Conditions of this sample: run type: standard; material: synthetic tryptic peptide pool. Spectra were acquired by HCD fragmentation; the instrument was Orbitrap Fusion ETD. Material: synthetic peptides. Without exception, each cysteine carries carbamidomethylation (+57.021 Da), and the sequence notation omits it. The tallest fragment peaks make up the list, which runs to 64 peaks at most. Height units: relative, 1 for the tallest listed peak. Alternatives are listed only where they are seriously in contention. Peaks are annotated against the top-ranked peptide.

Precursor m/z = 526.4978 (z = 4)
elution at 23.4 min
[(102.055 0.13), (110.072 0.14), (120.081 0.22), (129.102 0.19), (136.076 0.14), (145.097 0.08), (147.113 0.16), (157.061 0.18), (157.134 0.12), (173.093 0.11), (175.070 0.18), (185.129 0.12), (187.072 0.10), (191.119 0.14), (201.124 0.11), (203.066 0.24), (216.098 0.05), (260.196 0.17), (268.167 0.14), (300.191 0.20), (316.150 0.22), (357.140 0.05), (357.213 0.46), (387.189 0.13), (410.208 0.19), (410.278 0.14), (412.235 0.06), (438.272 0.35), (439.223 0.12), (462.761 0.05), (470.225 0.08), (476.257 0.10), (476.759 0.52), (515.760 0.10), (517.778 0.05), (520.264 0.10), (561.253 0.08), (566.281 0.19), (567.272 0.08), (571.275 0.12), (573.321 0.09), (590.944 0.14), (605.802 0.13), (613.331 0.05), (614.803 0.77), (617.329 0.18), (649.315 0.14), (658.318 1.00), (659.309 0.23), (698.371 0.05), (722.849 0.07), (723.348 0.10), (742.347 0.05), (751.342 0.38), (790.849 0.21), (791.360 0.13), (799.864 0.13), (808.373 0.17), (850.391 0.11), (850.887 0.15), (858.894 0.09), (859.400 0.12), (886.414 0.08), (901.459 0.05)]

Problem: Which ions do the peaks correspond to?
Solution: 147.113 -> y1 +K; 260.196 -> y2 +L; 613.331 -> y5 +SHE; 901.459 -> y7 +CK; 515.760 -> y8++ +E; 566.281 -> y9++ +T; 614.803 -> y10++ +P; 410.208 -> y10+++; 658.318 -> y11++ +S; 439.223 -> y11+++; 722.849 -> y12++ +E; 751.342 -> y13++ +G; 808.373 -> y14++ +N; 858.894 -> y15++ +T; 203.066 -> b2 +SD; 316.150 -> b3 +I; 387.189 -> b4 +A; 659.309 -> b7 +TNG; 129.102 -> y1-H2O; 605.802 -> y10-H2O++; 649.315 -> y11-H2O++; 742.347 -> y13-H2O++; 799.864 -> y14-NH3++; 850.391 -> y15-NH3++; 470.225 -> b5-H2O; 175.070 -> a2; 145.097 -> int(AT-CO); 157.134 -> int(IA-CO); 173.093 -> int(AT); 185.129 -> int(IA); 187.072 -> int(GE); 216.098 -> int(TN); 102.055 -> immonium E; 110.072 -> immonium H; 723.348 -> y12++ isotope; 850.887 -> y15-NH3++ isotope; 859.400 -> y15++ isotope

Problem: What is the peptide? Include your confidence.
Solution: SDIATNGESPTECKSHELK (prob. 99%)

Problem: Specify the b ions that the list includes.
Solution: b2, b3, b4 and b7.